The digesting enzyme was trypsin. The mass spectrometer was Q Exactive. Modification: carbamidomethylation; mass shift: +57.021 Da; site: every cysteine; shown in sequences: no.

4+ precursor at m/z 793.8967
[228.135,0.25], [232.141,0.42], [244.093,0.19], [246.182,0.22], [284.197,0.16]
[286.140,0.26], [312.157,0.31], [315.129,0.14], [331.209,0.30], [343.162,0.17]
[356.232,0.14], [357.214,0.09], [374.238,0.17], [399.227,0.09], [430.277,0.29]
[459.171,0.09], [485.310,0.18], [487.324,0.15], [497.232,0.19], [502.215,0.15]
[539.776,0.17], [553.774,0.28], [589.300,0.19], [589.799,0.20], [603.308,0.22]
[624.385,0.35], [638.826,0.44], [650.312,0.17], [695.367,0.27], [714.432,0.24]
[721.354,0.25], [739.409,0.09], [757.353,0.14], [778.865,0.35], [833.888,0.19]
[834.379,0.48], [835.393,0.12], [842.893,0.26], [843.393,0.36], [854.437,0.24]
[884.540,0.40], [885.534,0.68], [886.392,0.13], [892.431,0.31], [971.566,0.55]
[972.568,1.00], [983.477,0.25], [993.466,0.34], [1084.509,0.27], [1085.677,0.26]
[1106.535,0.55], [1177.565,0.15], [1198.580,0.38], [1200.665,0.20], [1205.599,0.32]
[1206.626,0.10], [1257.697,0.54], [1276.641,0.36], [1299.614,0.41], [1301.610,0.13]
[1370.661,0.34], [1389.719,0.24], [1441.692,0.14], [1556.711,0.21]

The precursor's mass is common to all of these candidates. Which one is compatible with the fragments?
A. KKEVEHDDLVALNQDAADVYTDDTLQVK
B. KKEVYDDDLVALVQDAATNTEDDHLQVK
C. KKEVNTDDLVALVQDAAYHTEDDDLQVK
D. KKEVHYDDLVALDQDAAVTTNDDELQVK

B.

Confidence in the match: 0.99
Labelled peaks: 246.182 -> y2 +VK | 374.238 -> y3 +Q | 487.324 -> y4 +L | 624.385 -> y5 +H | 739.409 -> y6 +D | 854.437 -> y7 +D | 983.477 -> y8 +E | 1084.509 -> y9 +T | 1198.580 -> y10 +N | 1299.614 -> y11 +T | 650.312 -> y11++ | 1370.661 -> y12 +A | 1441.692 -> y13 +A | 721.354 -> y13++ | 1556.711 -> y14 +D | 778.865 -> y14++ | 842.893 -> y15++ +Q | 892.431 -> y16++ +V | 485.310 -> b4 | 993.466 -> b8 | 497.232 -> b8++ | 1106.535 -> b9 +L | 553.774 -> b9++ | 1205.599 -> b10 +V | 603.308 -> b10++ | 1276.641 -> b11 +A | 638.826 -> b11++ | 1389.719 -> b12 +L | 695.367 -> b12++ | 356.232 -> y3-H2O | 357.214 -> y3-NH3 | 833.888 -> y15-H2O++ | 834.379 -> y15-NH3++ | 228.135 -> internal-VQ | 244.093 -> internal-QD | 284.197 -> internal-LVA | 315.129 -> internal-QDA | 343.162 -> internal-VQD | 399.227 -> internal-DLVA | 459.171 -> internal-DDDL | 843.393 -> y15++ isotope
Probably co-isolated: DTLGDLSGLNAVVVGR [z=2] - 232.141 -> y2 | 331.209 -> y3 | 430.277 -> y4 | 502.215 -> b5 | 971.566 -> y10